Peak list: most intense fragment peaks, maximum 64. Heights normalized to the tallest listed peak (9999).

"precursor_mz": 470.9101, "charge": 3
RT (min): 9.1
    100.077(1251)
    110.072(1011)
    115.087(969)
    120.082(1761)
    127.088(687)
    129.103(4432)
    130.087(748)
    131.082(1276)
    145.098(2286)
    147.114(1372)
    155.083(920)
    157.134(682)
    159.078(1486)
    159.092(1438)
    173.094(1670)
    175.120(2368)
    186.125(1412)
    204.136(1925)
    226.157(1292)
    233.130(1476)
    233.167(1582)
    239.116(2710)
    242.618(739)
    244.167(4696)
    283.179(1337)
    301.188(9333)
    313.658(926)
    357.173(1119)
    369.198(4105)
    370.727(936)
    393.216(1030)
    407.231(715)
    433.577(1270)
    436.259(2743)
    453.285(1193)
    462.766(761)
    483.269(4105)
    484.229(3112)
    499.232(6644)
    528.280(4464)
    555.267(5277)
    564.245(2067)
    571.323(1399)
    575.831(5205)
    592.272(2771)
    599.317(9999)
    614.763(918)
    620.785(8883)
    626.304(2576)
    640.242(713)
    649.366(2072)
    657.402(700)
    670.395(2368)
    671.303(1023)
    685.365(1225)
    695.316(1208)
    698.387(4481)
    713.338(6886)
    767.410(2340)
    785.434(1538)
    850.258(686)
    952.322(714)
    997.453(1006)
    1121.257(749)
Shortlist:
1) RLEEAVSAADGHR (confident, 99%)
Modifications: none
Molecular formula: C57H95N21O21
Precursor error: +5.2 ppm
Matched intensity: 36%
Cleavages seen: 8 of 12
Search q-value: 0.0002
Order not fixed by the main ion series: R1-E4, G11-H12
Interpreted peaks:
110.072	imm. H
127.088	b2-17^2
175.120	y1
242.618	y4^2
313.658	y6^2
357.173	y7^2
369.198	y3
393.216	b7^2
484.229	y4
528.280	b4
555.267	y5
571.323	a5
599.317	b5
626.304	y6
670.395	a6
698.387	b6
713.338	y7
767.410	b7-18

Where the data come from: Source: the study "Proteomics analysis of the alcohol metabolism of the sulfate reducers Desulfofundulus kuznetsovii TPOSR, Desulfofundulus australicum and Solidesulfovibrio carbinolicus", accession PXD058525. Conditions of this sample: material: cells; genotype: wild type; treatment: electron donor: ethanol; dose: 20 mM; medium: sulfate basal medium with cobalt and vitamin B12; time: mid-exponential phase. The protease used was trypsin. Fragment spectra were generated by HCD and measured on Orbitrap Exploris 480.